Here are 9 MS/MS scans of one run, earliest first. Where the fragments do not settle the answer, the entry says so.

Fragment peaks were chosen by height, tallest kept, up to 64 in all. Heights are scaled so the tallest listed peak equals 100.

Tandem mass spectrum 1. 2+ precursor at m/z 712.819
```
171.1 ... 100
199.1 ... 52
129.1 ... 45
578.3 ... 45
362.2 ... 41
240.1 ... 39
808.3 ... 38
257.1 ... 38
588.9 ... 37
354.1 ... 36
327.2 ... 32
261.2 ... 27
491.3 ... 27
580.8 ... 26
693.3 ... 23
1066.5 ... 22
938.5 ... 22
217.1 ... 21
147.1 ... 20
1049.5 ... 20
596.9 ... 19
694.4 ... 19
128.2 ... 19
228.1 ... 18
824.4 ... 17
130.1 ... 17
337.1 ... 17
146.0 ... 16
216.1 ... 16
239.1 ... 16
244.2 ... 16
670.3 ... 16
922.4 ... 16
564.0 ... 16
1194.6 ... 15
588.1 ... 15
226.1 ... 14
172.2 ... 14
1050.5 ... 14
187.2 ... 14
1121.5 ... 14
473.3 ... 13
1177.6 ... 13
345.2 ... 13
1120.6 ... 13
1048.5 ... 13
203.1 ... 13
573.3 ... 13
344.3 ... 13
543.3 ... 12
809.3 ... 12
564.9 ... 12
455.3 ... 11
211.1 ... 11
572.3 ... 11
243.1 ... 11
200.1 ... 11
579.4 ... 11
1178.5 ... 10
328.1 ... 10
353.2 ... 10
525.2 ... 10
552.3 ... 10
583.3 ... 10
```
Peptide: unassigned

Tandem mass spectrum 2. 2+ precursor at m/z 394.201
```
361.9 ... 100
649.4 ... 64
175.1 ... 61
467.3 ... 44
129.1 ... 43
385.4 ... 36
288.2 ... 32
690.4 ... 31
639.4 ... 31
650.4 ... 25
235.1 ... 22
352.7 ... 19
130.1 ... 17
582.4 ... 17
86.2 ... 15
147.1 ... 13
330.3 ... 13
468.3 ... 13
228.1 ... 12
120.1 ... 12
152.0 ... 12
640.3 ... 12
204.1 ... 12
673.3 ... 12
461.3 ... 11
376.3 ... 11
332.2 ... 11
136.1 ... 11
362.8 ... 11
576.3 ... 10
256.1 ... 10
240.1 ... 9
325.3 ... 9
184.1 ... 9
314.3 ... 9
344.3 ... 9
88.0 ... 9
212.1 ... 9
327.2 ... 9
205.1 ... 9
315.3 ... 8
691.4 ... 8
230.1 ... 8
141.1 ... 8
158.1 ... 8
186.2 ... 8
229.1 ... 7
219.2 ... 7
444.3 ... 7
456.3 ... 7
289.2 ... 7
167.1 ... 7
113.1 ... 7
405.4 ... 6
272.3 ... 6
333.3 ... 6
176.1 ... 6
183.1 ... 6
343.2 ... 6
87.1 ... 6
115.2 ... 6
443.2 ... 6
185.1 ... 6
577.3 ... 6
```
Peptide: QETPQGK
P(correct): 40%
Competing matches: none in contention
Peak annotations: 129.1 y1-H2O, 147.1 y1, 186.2 y2-H2O, 204.1 y2, 230.1 a2, 240.1 b2-H2O, 314.3 y3-H2O, 330.3 y6^2, 332.2 y3, 385.4 precursor-H2O^2, 456.3 b4

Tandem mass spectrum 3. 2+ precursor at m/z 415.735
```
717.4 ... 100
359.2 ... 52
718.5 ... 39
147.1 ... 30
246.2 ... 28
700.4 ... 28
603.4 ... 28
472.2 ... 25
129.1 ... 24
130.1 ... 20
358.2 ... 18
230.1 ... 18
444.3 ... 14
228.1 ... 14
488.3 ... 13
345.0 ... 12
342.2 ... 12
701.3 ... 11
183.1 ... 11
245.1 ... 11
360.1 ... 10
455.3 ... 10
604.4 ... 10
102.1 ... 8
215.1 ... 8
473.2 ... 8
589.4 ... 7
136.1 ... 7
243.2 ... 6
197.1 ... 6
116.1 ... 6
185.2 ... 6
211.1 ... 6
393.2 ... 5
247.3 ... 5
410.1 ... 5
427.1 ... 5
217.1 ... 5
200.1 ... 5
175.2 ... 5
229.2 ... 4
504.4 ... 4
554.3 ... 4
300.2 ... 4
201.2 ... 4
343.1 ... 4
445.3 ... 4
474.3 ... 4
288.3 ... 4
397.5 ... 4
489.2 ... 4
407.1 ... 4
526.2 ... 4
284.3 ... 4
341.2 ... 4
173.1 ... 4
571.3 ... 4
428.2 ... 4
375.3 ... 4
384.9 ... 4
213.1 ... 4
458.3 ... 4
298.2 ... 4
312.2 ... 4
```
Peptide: INDEIVK
P(correct): 98%
Competing matches: none in contention
Elemental formula: C36H63N9O13
Intensity explained: 63%
Cleavages seen: 6 of 6
Protein match: ATPase AAA-2 domain protein (Ccel_2116, B8I428)
Taxon: Ruminiclostridium cellulolyticum
Peak annotations: 129.1 y1-H2O, 147.1 y1, 200.1 a2, 211.1 b2-NH3, 228.1 b2, 245.1 y4^2, 246.2 y2, 341.2 y3-H2O, 342.2 y3-NH3, 359.2 y3 or y6^2, 455.3 b4-NH3, 472.2 b4, 473.2 b4 M+1, 488.3 y4, 489.2 y4 M+1, 603.4 y5, 604.4 y5 M+1, 700.4 y6-NH3, 701.3 y6-NH3 M+1, 717.4 y6, 718.5 y6 M+1

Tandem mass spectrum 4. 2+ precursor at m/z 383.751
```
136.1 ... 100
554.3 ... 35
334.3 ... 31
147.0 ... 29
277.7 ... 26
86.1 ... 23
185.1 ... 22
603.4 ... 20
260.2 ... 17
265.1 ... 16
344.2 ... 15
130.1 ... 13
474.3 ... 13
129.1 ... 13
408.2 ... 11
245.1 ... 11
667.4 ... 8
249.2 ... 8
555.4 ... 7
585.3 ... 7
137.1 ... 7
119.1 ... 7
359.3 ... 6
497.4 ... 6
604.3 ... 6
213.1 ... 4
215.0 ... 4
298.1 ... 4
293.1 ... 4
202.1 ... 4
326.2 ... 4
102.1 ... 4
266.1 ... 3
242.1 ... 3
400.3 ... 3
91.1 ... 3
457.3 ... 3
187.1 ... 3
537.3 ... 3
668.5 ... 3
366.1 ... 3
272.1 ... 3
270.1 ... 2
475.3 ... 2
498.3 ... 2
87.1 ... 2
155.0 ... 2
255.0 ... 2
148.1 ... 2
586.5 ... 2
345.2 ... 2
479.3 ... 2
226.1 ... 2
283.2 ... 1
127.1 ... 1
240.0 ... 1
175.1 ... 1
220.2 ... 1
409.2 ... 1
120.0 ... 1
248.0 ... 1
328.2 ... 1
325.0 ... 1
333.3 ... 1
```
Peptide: unassigned

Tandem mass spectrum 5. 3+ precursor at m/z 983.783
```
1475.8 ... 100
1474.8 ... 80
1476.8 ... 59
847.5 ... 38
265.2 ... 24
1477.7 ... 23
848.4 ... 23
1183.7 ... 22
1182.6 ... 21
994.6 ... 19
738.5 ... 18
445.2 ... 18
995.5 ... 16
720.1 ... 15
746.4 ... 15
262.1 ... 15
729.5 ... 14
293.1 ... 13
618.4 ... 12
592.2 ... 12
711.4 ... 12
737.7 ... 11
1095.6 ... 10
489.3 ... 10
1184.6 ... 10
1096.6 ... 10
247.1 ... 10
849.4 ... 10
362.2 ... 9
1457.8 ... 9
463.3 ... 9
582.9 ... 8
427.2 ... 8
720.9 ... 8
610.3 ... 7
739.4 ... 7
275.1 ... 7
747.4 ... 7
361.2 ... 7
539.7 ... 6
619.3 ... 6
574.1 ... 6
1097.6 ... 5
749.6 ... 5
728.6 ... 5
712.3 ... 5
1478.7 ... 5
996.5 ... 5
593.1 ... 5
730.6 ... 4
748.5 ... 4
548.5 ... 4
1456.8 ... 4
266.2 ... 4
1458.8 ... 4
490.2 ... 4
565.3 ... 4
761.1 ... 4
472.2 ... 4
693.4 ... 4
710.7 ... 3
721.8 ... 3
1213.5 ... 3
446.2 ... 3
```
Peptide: none found

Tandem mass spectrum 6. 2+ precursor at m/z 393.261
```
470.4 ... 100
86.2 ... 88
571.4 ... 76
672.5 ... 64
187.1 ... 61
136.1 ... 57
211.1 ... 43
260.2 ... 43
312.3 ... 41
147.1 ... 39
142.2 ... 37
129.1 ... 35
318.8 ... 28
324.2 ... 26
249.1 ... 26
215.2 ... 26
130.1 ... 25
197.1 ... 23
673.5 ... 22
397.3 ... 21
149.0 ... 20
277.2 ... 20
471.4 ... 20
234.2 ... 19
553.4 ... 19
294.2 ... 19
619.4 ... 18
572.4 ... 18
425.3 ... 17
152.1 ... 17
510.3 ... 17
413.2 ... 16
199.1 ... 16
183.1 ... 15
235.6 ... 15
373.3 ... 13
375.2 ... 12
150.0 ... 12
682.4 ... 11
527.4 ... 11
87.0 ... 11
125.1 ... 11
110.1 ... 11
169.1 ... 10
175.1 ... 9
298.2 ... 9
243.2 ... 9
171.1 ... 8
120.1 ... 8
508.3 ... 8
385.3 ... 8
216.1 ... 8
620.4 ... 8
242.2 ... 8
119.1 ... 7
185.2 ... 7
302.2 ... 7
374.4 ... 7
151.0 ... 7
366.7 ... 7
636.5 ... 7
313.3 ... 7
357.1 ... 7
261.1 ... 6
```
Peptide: LTTPLIK
P(correct): 98%
Competing matches: none in contention
Elemental formula: C37H68N8O10
Intensity explained: 44%
Cleavages seen: 6 of 6
Peak annotations: 129.1 y1-H2O, 147.1 y1, 187.1 a2, 197.1 b2-H2O, 215.2 b2, 242.2 y2-H2O, 243.2 y2-NH3, 260.2 y2, 298.2 b3-H2O, 373.3 y3, 385.3 a4, 413.2 b4, 470.4 y4, 471.4 y4 M+1, 508.3 b5-H2O, 553.4 y5-H2O, 571.4 y5, 572.4 y5 M+1, 672.5 y6, 673.5 y6 M+1

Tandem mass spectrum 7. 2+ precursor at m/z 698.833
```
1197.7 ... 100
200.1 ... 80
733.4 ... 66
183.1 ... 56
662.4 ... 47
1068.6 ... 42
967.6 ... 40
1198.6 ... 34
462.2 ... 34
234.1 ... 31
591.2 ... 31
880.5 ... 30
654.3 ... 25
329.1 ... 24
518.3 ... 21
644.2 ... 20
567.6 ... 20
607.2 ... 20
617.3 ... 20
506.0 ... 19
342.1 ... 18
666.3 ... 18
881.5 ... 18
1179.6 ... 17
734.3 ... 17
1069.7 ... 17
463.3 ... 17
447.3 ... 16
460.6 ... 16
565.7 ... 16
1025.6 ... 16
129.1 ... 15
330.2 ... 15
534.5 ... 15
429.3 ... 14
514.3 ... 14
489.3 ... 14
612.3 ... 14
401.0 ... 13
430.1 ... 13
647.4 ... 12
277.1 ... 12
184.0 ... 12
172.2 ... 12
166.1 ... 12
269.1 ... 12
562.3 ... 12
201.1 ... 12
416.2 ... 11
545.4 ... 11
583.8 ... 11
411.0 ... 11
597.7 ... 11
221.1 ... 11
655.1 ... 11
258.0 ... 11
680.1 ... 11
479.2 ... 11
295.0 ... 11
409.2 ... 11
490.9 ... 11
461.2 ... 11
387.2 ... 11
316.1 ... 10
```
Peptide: unassigned

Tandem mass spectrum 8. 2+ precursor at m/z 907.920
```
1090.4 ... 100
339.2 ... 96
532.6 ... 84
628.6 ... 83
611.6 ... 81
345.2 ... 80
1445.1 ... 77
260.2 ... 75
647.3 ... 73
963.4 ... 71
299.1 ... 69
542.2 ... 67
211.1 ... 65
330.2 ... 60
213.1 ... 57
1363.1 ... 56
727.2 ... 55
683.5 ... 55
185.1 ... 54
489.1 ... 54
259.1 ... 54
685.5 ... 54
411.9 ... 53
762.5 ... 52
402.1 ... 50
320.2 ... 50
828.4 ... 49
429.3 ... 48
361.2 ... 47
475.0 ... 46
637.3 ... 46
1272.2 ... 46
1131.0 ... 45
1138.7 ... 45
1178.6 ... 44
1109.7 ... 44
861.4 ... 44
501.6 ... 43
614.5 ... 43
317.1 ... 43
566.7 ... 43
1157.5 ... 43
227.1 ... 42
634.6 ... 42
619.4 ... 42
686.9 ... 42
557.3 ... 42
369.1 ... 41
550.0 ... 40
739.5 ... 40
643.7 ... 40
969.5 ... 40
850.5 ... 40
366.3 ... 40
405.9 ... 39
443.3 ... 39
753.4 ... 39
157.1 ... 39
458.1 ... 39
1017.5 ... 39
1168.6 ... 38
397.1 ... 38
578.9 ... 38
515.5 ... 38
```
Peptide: unidentified

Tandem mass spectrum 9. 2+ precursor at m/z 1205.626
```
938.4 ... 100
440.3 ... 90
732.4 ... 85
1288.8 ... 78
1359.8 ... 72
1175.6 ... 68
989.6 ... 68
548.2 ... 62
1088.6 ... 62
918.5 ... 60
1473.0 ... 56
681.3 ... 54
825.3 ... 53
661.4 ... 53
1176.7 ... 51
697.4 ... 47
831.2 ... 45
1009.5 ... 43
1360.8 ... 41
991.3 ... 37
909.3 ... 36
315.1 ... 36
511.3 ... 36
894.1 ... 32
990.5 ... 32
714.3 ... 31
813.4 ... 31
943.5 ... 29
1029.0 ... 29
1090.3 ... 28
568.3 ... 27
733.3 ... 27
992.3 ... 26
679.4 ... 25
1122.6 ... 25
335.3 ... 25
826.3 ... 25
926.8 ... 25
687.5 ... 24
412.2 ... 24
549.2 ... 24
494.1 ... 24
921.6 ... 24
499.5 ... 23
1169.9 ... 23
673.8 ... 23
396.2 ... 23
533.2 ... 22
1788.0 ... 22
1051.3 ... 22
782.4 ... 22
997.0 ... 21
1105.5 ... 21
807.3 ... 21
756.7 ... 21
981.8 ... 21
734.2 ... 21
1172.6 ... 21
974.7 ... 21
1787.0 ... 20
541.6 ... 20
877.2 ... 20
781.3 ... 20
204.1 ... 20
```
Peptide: unknown

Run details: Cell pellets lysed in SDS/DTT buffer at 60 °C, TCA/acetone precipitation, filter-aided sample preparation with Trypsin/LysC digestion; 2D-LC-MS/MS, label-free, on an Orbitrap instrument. Sample conditions: organism: Ruminiclostridium cellulolyticum + Desulfovibrio vulgaris + Methanospirillum hungatei + Methanosaeta concilii; strain: H10 + Hildenborough + JF-1 + GP6; material: cells (quad-culture cell pellet); medium: modified VM medium with 10 g/L cellulose. The protease used was trypsin. Fragmentation by HCD; spectra measured on LTQ Orbitrap Elite. The fragment scans are low resolution (about ±0.5 m/z).